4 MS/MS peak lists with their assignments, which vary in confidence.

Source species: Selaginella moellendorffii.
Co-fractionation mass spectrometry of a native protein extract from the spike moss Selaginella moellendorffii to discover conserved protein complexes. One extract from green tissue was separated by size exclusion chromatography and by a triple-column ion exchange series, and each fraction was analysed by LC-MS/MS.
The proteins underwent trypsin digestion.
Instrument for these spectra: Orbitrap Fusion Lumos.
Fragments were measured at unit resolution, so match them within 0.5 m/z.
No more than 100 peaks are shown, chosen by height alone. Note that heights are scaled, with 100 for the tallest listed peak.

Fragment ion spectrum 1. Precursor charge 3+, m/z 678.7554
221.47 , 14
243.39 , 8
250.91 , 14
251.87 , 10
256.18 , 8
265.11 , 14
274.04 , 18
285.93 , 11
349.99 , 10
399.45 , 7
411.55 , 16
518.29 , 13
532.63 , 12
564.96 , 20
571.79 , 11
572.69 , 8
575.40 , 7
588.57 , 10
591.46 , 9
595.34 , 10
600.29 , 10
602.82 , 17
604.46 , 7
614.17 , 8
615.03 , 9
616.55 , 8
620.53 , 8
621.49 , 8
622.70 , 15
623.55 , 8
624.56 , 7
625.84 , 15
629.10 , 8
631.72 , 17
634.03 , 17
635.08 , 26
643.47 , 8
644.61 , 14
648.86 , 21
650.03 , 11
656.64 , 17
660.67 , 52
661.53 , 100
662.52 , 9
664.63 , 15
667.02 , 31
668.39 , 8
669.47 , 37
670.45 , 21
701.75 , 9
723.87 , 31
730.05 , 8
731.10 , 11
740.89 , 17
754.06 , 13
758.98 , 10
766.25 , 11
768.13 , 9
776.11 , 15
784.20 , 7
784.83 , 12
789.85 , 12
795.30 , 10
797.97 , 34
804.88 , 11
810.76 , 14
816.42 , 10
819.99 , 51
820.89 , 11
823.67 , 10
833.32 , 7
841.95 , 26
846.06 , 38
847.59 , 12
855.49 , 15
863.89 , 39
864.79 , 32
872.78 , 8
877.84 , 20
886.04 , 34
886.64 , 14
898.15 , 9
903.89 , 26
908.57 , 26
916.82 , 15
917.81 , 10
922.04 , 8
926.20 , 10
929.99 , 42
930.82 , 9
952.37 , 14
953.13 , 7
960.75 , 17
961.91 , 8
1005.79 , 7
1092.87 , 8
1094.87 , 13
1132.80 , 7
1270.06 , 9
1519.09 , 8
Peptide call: no confident match
Neutral mass: 2033.244 Da

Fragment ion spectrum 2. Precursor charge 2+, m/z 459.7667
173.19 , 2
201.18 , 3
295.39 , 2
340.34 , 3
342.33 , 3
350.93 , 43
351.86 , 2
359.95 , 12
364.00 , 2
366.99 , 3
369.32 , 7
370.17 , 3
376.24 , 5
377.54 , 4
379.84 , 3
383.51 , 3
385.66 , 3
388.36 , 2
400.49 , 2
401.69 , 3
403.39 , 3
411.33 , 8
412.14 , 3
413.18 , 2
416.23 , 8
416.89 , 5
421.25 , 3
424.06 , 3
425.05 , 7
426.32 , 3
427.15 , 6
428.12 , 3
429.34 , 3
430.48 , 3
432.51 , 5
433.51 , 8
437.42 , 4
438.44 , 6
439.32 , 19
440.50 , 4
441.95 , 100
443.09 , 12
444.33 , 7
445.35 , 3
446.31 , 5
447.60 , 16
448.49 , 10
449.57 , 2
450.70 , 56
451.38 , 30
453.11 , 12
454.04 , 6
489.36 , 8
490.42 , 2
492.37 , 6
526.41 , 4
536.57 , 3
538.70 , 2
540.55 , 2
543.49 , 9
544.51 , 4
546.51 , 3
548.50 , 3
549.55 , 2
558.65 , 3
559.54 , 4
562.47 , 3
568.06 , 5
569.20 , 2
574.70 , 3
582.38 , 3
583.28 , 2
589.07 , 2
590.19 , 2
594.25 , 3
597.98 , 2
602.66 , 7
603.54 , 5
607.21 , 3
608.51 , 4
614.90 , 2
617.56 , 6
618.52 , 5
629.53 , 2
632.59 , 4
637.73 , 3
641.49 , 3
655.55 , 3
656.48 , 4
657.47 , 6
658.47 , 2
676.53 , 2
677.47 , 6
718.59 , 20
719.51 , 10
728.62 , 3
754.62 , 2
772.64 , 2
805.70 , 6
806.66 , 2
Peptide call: LSTQGAITK
Conf.: likely
Neutral mass: 917.519 Da
Peak labels: b2 at 201.18 | y7-H2O 2+ at 350.93 | y7 2+ at 359.95 | y4 at 432.51 | parent-H2O 2+ at 450.70 | y5 at 489.36 | y5 iso1 at 490.42 | y6 at 617.56 | y7 at 718.59 | y7 iso1 at 719.51 | b8-H2O at 754.62 | b8 at 772.64

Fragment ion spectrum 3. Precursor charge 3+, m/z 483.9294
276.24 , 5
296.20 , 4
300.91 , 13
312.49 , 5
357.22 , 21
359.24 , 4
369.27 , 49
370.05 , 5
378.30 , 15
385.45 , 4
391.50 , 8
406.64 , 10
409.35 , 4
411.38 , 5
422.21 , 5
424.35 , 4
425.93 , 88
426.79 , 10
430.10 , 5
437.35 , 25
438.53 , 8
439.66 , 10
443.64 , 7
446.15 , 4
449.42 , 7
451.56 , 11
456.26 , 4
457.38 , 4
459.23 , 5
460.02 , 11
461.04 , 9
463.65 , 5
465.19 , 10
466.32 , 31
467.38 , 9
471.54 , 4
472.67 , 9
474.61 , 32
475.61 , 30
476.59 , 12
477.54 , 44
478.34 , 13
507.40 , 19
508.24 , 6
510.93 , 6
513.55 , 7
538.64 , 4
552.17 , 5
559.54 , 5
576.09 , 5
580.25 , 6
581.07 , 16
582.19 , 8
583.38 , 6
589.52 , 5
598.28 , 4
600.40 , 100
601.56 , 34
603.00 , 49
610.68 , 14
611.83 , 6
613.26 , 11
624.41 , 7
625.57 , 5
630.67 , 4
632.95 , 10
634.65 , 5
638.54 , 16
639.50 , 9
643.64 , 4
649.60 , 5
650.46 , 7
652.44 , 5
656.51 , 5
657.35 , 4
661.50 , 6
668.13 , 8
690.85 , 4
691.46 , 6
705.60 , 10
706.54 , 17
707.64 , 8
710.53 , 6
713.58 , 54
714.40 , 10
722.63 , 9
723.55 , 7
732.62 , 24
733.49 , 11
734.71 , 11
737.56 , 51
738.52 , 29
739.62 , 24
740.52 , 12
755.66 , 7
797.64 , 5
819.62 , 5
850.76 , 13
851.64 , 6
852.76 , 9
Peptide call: KSPPDIVLYFDR
Conf.: very likely
Mods: none; Molecular formula: C68H104N16O19; Monoisotopic mass: 1448.7664 Da; Bonds covered: 5 of 11; Neutral mass: 1448.766 Da; Order not shown by the fragments: S2-V7, D11-R12
Peak labels: y4 2+ at 300.91 | b7 2+ at 369.27 | b8 2+ at 425.93 | y3 at 437.35 | y3 iso1 at 438.53 | b5-H2O or b9 2+ at 507.40 | b10 2+ at 581.07 | y4 at 600.40 | y4 iso1 at 601.56 | b6 or b11 2+ at 638.54 | y11 2+ at 661.50 | y5 at 713.58 | y5 iso1 at 714.40 | b7 at 737.56 | b7 iso1 at 738.52

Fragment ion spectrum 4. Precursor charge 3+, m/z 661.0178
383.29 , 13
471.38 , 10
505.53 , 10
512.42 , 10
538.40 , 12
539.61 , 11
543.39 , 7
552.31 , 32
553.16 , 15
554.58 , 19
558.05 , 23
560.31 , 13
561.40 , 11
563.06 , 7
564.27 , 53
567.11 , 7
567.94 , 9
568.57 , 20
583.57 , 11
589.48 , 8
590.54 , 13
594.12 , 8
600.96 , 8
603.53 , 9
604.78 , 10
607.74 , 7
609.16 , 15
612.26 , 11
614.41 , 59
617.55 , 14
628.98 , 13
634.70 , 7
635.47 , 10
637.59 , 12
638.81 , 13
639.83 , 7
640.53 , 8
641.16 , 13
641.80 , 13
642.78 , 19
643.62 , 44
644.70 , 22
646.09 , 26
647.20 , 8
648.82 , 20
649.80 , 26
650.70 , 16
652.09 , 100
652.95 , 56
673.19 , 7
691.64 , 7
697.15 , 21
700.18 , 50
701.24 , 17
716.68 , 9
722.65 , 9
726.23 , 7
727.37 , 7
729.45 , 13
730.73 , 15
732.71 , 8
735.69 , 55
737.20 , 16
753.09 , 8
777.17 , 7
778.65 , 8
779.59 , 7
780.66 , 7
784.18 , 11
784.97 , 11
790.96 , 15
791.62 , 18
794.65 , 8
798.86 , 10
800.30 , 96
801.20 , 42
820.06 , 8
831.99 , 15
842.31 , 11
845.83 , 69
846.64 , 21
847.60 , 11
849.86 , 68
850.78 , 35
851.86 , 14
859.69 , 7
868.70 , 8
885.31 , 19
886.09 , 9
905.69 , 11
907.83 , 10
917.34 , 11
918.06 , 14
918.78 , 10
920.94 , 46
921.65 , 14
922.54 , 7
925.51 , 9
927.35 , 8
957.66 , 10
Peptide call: not identified
Neutral mass: 1980.032 Da